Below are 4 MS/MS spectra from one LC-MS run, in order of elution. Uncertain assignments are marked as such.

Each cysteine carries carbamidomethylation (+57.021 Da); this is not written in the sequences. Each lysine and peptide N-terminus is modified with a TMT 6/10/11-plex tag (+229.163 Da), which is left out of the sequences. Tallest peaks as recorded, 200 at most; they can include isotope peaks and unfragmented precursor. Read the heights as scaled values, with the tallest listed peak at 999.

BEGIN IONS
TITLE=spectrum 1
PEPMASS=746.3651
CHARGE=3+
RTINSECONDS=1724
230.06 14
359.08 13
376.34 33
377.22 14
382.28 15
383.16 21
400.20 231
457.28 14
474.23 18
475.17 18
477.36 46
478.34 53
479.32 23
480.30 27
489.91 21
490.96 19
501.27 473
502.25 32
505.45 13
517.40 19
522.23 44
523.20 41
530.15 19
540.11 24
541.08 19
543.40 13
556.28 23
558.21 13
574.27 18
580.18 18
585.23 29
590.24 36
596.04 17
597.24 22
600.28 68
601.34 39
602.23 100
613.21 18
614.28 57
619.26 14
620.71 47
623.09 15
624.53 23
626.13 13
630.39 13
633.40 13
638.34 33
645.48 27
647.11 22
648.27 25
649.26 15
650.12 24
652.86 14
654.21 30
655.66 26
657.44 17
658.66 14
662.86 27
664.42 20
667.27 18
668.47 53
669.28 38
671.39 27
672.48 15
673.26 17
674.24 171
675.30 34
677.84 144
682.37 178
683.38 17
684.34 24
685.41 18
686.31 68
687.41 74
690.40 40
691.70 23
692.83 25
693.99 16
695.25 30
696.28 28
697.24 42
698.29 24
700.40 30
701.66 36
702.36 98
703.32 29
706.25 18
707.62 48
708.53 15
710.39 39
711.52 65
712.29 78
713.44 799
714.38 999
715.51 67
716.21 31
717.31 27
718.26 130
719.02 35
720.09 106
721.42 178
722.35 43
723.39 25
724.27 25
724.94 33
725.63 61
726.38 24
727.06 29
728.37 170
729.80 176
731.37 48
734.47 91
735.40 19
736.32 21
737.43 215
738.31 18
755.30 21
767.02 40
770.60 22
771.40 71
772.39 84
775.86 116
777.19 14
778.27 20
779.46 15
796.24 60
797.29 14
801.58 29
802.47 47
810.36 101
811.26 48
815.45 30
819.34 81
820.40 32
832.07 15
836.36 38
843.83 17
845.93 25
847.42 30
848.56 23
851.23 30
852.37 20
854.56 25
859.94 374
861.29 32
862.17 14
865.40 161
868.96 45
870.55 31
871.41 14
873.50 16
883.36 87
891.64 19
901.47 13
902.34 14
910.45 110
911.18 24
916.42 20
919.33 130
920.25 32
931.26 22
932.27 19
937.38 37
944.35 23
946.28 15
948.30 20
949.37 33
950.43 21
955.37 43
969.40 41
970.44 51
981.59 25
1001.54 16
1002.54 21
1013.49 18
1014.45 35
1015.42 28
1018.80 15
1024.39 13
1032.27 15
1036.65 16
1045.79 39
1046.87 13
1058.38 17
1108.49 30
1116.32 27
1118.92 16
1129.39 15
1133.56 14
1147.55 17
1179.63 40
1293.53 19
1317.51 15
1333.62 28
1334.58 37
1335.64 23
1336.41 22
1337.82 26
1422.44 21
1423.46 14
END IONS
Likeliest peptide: QGSITS(ph)PQANEQSVTPQR - about even / QGS(ph)ITSPQANEQSVTPQR - less likely / QGSIT(ph)SPQANEQSVTPQR - less likely
Positional isomers that this scan does not fully resolve.
Assignments under the best match:
- y3, 400.20
- y4, 501.27
- y5, 600.28
- y6, 687.41
- y7, 815.45
- y12(2+), 677.84
- b6, 883.36
- b8, 1108.49
- b9, 1179.63
- b12(2+), 775.86
- b6-18, 865.40
- b13-18(2+), 810.36
- b14-18(2+), 859.94
- b15-18(2+), 910.45
- b13(2+) or y15-98(2+), 819.34
- b15(2+) or b16-98(2+), 919.33
- precursor-98(3+), 713.44

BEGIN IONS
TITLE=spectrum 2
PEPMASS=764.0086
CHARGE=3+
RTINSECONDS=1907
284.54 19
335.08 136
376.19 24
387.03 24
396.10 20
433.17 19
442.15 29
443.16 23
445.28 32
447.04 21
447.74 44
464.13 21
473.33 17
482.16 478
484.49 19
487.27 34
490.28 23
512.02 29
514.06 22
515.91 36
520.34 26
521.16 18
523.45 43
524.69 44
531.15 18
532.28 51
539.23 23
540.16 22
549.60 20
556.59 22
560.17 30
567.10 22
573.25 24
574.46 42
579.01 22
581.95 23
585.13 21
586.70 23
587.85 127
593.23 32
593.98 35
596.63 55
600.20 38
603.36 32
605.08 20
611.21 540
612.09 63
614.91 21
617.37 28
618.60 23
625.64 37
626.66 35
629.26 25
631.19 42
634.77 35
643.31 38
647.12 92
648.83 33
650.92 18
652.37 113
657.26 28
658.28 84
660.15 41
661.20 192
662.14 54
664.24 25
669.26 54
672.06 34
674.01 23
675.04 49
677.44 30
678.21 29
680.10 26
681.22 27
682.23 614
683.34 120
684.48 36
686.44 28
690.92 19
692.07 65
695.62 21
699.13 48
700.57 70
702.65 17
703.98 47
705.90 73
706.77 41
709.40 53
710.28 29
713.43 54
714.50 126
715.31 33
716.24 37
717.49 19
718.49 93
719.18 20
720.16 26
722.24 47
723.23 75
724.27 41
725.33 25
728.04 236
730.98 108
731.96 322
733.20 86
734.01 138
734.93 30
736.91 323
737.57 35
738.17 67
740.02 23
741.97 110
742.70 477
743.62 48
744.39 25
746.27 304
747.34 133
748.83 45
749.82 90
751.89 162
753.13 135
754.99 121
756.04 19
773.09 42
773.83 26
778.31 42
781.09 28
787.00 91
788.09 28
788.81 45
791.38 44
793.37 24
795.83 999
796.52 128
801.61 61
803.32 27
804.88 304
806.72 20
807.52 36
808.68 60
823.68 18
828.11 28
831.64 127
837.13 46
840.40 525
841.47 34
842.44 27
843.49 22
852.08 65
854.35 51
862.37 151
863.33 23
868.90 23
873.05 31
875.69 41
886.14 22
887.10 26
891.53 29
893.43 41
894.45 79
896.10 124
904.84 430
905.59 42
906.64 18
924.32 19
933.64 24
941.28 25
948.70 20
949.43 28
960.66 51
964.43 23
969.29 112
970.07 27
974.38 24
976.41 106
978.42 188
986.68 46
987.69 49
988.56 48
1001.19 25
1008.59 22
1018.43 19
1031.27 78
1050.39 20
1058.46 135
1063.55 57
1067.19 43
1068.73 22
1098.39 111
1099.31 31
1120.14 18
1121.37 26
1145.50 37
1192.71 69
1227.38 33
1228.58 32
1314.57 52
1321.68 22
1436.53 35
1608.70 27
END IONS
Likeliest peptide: ATGTSSGANSEES(fo)TAAEFCR - highly likely
Elemental formula: C88[13C]4H145N26[15N]O39S
Precursor mass error: +0.9 ppm
Bonds covered: 13 of 19
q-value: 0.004
Residues the ladder does not order: A1-T4, S5-G7, T14-A15
Assignments:
- y2, 335.08
- y3, 482.16
- y4, 611.21
- y5, 682.23
- y7, 854.35
- y8, 969.29
- y9, 1098.39
- y10, 1227.38
- y11, 1314.57
- y12(2+), 714.50
- b4, 560.17
- b7, 791.38
- b8, 862.37
- b9, 976.41
- b10, 1063.55
- b12(2+), 661.20
- b13, 1436.53
- b15, 1608.70
- b15(2+), 804.88
- b16(2+), 840.40
- b17(2+), 904.84
- b18(2+), 978.42
- b19(2+), 1058.46
- y4-18, 593.23
- y5-18, 664.24
- b11-18(2+), 587.85
- b12-18(2+), 652.37
- b15-18(2+), 795.83
- b17-18(2+), 896.10
- y4 iso1, 612.09
- y5 iso1, 683.34
- b8 iso1, 863.33
- y9 iso1, 1099.31

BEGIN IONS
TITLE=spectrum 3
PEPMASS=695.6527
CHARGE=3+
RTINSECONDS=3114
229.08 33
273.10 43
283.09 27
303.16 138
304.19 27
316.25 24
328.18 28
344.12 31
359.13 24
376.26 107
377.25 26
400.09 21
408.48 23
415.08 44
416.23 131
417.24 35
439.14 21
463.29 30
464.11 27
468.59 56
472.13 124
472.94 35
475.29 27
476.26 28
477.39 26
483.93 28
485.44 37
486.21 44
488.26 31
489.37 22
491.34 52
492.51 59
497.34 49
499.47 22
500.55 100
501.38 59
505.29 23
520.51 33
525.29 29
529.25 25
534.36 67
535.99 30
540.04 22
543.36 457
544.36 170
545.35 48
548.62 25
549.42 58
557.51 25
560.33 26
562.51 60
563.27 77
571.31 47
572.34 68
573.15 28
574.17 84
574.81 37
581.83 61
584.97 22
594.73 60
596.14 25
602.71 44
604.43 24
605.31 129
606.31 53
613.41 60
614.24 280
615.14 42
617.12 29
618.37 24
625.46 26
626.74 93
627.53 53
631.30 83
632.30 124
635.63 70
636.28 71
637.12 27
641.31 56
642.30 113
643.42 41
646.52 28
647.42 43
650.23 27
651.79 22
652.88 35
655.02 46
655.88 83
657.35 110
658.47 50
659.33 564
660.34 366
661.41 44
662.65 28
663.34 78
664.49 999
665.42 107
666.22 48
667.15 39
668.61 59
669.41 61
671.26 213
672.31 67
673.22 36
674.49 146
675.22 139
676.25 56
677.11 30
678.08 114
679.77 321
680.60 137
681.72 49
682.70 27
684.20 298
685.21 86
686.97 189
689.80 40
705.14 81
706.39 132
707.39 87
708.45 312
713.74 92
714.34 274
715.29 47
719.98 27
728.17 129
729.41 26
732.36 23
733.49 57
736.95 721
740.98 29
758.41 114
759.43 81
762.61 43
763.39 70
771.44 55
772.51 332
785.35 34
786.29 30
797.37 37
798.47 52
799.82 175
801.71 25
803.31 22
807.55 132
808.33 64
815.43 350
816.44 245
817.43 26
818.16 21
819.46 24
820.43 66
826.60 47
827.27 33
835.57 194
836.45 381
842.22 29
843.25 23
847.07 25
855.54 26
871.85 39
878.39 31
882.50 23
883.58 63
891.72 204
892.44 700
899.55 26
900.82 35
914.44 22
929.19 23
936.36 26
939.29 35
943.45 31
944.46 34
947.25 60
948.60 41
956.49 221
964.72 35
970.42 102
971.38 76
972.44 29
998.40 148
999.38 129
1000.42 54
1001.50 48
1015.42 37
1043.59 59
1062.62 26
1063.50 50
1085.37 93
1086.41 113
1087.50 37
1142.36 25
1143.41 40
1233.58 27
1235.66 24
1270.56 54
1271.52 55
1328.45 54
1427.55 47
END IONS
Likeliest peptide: DMESDYS(fo)GQGVDQLQR - less likely
Assignments:
- y2, 303.16
- y3, 416.23
- y5, 659.33
- y6, 758.41
- y7, 815.43
- y8, 943.45
- y8(2+), 472.13
- b2, 476.26
- b3, 605.31
- b6, 970.42
- b7, 1085.37
- b7(2+), 543.36
- b8, 1142.36
- b9, 1270.56
- b10(2+), 664.49
- b11(2+), 713.74
- b13(2+), 835.57
- y5-17, 642.30
- b9-18(2+), 626.74
- y3 iso1, 417.24
- b3 iso1, 606.31
- y5-17 iso1, 643.42
- b6 iso1, 971.38

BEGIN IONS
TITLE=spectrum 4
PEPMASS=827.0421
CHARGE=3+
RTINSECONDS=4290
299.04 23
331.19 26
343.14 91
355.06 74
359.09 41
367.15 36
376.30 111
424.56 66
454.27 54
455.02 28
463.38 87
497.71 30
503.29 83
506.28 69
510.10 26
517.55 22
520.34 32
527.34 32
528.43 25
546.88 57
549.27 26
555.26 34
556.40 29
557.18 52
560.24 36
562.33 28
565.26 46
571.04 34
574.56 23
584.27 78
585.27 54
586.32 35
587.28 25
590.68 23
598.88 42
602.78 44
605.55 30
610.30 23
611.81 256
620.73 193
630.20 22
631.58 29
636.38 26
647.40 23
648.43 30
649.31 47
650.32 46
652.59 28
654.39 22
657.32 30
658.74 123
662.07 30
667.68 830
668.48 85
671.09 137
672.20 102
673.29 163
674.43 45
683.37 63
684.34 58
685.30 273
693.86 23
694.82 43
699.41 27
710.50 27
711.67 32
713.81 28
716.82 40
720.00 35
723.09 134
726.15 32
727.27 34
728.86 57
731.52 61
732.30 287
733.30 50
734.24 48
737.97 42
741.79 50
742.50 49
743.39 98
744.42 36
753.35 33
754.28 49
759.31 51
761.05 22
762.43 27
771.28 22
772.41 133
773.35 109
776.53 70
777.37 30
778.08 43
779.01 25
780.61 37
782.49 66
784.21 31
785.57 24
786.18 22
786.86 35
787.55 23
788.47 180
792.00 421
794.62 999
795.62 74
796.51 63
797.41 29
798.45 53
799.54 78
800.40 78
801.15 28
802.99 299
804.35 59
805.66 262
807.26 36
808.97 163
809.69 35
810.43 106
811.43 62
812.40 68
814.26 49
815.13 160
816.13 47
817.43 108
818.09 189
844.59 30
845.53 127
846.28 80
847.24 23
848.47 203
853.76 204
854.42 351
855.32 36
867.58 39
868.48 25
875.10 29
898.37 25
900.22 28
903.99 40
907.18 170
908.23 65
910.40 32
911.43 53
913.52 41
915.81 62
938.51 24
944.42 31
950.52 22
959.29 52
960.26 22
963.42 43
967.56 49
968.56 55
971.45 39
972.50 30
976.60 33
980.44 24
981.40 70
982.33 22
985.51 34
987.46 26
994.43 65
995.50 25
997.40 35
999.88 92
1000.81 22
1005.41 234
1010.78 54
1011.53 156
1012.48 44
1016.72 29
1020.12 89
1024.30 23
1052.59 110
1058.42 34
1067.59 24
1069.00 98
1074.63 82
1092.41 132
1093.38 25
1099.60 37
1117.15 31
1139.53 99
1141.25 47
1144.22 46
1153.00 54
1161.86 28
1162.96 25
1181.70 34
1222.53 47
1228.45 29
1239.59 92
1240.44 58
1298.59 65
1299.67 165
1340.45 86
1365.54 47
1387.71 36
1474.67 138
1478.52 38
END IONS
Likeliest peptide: TPEQYYQTFSPSSSHS(ph)PAR - highly likely / TPEQYYQTFSPSSS(ph)HSPAR - less likely
Positional isomers that this scan does not fully resolve.
Elemental formula: C103[13C]4H157N27[15N]O38P
Precursor mass error: -0.4 ppm
Bonds covered: 8 of 18
Residues the ladder does not order: P2-Y5, P11-S16, P17-R19
Assignments under the best match:
- y3, 343.14
- y9, 1005.41
- y9(2+), 503.29
- y10, 1092.41
- y11, 1239.59
- y12, 1340.45
- y12(2+), 671.09
- b1, 331.19
- b5, 848.47
- b6, 1011.53
- b7, 1139.53
- b9, 1387.71
- b10, 1474.67
- y5-98, 549.27
- y6-98, 636.38
- y8-98, 810.43
- b16-98(2+), 1020.12
- y11(2+) or b8(2+), 620.73
- b4 or b9-18(2+), 685.30
- precursor-98(3+), 794.62
- y8-98 iso1, 811.43
- b6 iso1, 1012.48
- y10 iso1, 1093.38
- y11 iso1, 1240.44

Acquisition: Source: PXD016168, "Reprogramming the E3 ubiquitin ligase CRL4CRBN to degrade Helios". Species sampled: Homo sapiens. Conditions of this sample: run type: fraction series; strain: Jurkat; material: cells; health: T-cell acute lymphoblastic leukemia cell line; time: 4 hours; tmt channels: vehicle (DMSO) x3, ALV1 1 µM, ALV2 1 µM; fraction: 2. The sample was digested using trypsin. Setup: Orbitrap Fusion Lumos, CID. Fragments were measured at unit resolution, so match them within 0.5 m/z.